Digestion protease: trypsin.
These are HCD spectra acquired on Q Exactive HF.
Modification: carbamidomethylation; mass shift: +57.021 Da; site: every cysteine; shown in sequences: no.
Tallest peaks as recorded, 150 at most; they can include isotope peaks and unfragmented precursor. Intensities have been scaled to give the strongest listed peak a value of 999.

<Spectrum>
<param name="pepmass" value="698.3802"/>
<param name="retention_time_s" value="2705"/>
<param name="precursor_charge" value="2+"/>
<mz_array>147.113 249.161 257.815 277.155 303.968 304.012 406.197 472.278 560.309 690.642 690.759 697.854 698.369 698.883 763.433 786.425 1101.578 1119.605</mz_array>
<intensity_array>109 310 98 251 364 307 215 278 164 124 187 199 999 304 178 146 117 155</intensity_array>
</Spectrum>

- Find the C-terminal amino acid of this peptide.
  Lysine, symbol K.

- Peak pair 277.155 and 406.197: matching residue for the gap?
  The step is 129.042; glutamate (E) has residue mass 129.043 and matches it.

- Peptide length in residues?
  The peptide has 11 residues.

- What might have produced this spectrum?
  YLEVQYKPEVK (confidence 99%)

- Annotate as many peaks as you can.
  y1 (147.113) | a2 (249.161) | b2 (277.155) | b3 (406.197) | y4 (472.278) | y9++ (560.309) | y6 (763.433) | y9-H2O (1101.578) | y9 (1119.605)

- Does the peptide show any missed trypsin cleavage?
  No missed sites.

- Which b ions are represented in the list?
  b2 and b3.

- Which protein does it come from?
  Cell adhesion molecule 1 (cadm1b, B0F6R1), residues 236 to 246.